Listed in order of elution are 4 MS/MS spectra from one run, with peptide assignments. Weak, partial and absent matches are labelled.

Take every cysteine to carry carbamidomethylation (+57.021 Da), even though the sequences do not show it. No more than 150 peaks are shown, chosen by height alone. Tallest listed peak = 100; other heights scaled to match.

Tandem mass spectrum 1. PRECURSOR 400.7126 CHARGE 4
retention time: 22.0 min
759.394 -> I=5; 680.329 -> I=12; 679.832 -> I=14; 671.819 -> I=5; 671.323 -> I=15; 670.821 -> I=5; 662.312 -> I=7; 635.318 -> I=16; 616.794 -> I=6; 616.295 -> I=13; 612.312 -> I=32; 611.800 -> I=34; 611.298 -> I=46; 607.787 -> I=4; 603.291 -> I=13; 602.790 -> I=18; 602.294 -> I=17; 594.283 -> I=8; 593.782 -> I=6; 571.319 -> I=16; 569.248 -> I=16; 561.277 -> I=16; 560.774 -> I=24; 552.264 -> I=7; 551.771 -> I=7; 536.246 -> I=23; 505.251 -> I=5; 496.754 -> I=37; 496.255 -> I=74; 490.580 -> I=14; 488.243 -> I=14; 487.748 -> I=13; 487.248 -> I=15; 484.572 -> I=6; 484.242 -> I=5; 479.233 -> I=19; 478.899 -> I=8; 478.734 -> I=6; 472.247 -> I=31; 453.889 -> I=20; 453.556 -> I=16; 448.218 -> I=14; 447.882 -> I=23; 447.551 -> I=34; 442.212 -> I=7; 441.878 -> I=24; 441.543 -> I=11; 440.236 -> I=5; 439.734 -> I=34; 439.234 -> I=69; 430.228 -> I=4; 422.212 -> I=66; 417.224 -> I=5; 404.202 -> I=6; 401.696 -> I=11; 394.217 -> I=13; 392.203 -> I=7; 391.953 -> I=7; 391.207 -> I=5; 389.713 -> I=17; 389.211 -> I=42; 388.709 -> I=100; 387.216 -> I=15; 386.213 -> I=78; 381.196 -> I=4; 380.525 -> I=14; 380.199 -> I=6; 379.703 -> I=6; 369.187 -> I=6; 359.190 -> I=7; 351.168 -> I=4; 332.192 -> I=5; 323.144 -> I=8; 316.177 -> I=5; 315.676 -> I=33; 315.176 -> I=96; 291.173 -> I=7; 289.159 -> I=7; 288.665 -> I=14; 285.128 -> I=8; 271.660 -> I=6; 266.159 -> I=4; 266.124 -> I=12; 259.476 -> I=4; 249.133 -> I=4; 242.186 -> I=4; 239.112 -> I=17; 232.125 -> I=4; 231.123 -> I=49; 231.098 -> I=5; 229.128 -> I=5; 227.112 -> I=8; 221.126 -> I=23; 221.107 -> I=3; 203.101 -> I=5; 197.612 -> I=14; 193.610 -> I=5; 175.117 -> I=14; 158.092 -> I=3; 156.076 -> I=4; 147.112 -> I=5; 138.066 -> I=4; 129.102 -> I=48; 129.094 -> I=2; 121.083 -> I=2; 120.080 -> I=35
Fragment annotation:
  175.12 y1 +R
  289.16 y3 +GG
  386.21 y4 +P
  193.61 y4++
  271.66 y5++ +R
  315.18 y6++ +S
  388.71 y7++ +F
  259.48 y7+++
  439.23 y8++ +T
  496.26 y9++ +N
  560.77 y10++ +E
  611.30 y11++ +T
  679.83 y12++ +H
  453.56 y12+++
  242.19 b2 +LK
  158.09 y1-NH3
  369.19 y4-NH3
  612.31 y6-NH3
  379.70 y7-H2O++
  380.20 y7-NH3++
  430.23 y8-H2O++
  487.25 y9-H2O++
  551.77 y10-H2O++
  552.26 y10-NH3++
  602.29 y11-H2O++
  602.79 y11-NH3++
  670.82 y12-H2O++
  404.20 b7-NH3++
  203.10 internal TE-CO
  231.10 internal TE
  239.11 internal HT
  266.16 internal KH
  391.21 internal FSR
  120.08 immonium F
  121.08 immonium F isotope
  315.68 y6++ isotope
  316.18 y6++ 2nd isotope
  387.22 y4 isotope
  389.21 y7++ isotope
  389.71 y7++ 2nd isotope
  439.73 y8++ isotope
  440.24 y8++ 2nd isotope
  453.89 y12+++ isotope
  487.75 y9-H2O++ isotope
  496.75 y9++ isotope
  561.28 y10++ isotope
  603.29 y11-NH3++ isotope
  611.80 y11++ isotope
  680.33 y12++ isotope
Best candidate: LKHTENTFSRPGGR
Confidence in the match: 0.99
Molecular formula: C68H110N24O21

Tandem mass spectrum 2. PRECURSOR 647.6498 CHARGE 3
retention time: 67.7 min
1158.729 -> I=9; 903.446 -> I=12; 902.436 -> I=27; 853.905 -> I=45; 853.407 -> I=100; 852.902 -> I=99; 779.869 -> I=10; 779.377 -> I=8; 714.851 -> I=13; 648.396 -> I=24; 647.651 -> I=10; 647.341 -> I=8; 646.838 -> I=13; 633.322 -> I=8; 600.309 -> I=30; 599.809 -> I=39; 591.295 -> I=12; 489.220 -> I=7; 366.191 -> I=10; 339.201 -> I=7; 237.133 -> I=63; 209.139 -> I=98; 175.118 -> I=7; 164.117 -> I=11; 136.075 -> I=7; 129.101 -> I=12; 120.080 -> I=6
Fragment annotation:
  175.12 y1 +R
  489.22 y4 +PCG
  599.81 y11++
  714.85 y13++ +TE
  779.38 y14++ +E
  852.90 y15++ +F
  902.44 y16++ +V
  237.13 b2 +HV
  591.30 y11-NH3++
  366.19 b3-H2O
  209.14 a2
  647.65 parent+++
  339.20 internal PLQ
  120.08 immonium F
  600.31 y11++ isotope
  853.41 y15++ isotope
  853.91 y15++ 2nd isotope
Best candidate: HVFETEPLQASGRPCGR
Confidence in the match: 0.90
Molecular formula: C82H129N27O26S

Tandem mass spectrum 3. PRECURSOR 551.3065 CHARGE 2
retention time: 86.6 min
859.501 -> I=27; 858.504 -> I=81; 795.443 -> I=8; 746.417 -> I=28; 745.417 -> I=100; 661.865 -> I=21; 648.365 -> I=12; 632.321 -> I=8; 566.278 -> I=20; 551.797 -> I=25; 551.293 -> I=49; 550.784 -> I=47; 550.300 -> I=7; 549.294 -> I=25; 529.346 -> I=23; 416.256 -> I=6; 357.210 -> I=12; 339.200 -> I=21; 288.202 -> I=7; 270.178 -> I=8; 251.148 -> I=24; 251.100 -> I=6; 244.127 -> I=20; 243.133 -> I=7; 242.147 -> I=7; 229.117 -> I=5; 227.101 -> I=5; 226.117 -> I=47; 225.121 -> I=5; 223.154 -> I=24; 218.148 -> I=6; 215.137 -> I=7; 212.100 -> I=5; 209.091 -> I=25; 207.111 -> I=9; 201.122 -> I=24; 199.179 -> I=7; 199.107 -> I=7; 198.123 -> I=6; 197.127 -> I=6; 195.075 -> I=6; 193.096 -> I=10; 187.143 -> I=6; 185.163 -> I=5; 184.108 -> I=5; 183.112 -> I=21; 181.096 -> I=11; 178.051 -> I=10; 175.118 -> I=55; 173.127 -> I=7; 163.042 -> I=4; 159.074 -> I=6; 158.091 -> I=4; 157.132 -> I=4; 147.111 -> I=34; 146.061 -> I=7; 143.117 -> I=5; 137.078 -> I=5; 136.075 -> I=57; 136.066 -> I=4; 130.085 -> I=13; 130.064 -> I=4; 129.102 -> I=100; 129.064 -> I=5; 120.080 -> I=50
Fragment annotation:
  147.11 y1 +K
  632.32 y5
  244.13 b2 +KD
  357.21 b3 +L
  129.10 y1-H2O
  130.09 y1-NH3
  226.12 b2-H2O
  227.10 b2-NH3
  339.20 b3-H2O
Best candidate: KDLLQDLEK
Confidence in the match: 0.90
Molecular formula: C48H84N12O17

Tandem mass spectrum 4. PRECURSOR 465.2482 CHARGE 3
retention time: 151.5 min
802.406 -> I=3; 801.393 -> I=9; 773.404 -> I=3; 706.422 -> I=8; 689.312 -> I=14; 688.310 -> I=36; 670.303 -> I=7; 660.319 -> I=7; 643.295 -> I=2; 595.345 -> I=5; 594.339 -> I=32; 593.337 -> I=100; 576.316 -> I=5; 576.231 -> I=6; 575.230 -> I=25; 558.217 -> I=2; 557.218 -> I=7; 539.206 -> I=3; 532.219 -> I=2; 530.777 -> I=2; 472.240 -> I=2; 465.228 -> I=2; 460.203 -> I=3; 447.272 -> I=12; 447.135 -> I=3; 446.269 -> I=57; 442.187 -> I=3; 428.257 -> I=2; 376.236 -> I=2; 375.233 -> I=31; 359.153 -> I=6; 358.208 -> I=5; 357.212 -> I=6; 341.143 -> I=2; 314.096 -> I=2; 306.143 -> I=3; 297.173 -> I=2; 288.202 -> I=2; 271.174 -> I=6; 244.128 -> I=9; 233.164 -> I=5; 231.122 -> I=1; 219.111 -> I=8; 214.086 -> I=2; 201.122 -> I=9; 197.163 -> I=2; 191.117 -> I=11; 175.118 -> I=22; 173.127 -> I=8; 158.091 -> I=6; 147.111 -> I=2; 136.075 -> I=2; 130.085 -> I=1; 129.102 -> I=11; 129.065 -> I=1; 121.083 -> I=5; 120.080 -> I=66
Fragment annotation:
  147.11 y1 +K
  593.34 y5
  297.17 y5++
  706.42 y6 +L
  688.31 b6
  801.39 b7 +L
  129.10 y1-H2O
  130.09 y1-NH3
  357.21 y3-H2O
  670.30 b6-H2O
  129.07 internal GA
  191.12 internal AF-CO
  219.11 internal AF
  120.08 immonium F
  121.08 immonium F isotope
  594.34 y5 isotope
  595.35 y5 2nd isotope
  689.31 b6 isotope
Best candidate: KHGAFM(ox)LAFDLK
Confidence in the match: 0.20
Other possibilities: ELTADTGLYLAAR [0.05]
More than one sequence is compatible with the scan.

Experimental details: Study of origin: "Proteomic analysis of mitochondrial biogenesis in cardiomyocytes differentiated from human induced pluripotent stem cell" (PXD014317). The study covers Homo sapiens and Mus musculus. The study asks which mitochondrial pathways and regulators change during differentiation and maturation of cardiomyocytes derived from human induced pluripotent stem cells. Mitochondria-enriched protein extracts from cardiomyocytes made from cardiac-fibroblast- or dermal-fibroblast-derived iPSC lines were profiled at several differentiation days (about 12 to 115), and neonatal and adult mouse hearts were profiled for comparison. Recorded for this sample: material: iPSC-derived cardiomyocytes; time: day 40 of differentiation; extract: mitochondria-enriched protein extract. Cleaved with trypsin. MS instrument: Q Exactive.